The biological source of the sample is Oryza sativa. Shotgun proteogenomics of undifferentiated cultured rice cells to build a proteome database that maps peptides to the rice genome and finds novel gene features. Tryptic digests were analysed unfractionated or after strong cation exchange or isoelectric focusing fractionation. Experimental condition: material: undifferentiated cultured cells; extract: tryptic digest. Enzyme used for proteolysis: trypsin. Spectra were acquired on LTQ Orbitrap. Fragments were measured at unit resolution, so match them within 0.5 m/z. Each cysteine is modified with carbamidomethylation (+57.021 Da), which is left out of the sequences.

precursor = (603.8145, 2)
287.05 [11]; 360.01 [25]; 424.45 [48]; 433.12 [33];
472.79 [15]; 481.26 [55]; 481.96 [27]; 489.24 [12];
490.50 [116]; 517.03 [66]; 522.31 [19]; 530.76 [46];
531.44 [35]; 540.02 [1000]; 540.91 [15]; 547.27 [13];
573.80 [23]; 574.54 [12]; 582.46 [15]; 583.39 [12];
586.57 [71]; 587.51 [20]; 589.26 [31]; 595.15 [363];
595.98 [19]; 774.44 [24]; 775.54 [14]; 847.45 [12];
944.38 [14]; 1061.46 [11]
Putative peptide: FREREENVK
How sure: 0.99
Mods: none
Elemental formula: C51H83N17O17
Precursor error: -0.7 ppm
Bonds covered: 4 of 8
Peak assignments:
595.15 → p-H2O(2+)
481.26 → b7(2+)
433.12 → b3
589.26 → b4
360.01 → y3
774.44 → y6
775.54 → y6 iso1